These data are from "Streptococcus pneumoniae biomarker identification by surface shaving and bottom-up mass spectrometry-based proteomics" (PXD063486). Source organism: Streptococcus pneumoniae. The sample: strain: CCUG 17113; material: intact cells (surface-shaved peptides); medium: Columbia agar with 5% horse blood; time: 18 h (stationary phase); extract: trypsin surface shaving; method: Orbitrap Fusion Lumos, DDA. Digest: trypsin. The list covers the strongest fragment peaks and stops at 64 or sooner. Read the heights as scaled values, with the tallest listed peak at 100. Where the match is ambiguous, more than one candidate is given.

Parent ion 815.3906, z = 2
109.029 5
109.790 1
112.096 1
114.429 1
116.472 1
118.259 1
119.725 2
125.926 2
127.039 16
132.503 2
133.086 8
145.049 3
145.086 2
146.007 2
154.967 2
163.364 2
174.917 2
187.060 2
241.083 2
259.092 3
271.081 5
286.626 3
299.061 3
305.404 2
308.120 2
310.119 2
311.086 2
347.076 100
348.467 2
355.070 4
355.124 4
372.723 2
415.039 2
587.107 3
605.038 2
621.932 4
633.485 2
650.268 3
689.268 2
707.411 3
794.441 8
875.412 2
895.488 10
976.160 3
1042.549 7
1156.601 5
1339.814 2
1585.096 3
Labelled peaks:
241.083 → b2-H2O
259.092 → b2
355.124 → b3-H2O
707.411 → y6
794.441 → y7
895.488 → y8
1042.549 → y9
1156.601 → y10
Assignment: EENTNFTSFSNLVK
Reliability: 90%
Mods: none | Explained intensity: 17% | Backbone bonds with an ion: 6 of 13 | Protein match: Immunoglobulin A1 protease (iga, Q59947) | Observed mass: 1628.767 Da